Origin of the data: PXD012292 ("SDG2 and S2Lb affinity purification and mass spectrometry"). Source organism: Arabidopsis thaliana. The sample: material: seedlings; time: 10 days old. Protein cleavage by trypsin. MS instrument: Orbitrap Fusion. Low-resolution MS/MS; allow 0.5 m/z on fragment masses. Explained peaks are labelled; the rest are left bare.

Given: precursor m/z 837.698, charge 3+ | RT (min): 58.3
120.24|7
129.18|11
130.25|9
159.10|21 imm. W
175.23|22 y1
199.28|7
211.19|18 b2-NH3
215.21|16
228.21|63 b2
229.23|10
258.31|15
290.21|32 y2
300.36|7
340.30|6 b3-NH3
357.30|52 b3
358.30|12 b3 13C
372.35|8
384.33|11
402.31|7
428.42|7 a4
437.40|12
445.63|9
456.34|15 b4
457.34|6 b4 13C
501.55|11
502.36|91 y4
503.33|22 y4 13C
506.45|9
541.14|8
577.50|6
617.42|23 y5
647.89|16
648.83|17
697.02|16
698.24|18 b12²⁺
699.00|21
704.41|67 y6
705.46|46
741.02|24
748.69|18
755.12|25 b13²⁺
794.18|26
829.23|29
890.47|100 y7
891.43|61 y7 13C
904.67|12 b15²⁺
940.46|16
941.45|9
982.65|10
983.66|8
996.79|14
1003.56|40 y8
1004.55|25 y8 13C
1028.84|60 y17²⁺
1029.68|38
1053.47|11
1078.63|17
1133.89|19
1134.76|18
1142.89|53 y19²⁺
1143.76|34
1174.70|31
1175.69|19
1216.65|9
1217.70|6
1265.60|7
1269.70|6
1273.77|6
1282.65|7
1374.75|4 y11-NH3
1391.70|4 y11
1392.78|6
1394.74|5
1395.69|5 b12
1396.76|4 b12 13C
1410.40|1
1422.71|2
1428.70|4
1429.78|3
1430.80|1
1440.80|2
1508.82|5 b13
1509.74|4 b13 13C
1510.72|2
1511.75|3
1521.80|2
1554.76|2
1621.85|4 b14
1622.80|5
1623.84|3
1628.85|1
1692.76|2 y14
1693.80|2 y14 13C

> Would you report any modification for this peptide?
Yes. On the peptide: oxidation on M10 and carbamidomethylation on C11.

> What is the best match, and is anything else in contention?
VQEVPHEGPM[+15.9949]C[+57.0215]DLLWSDPDDR
Probability: 90%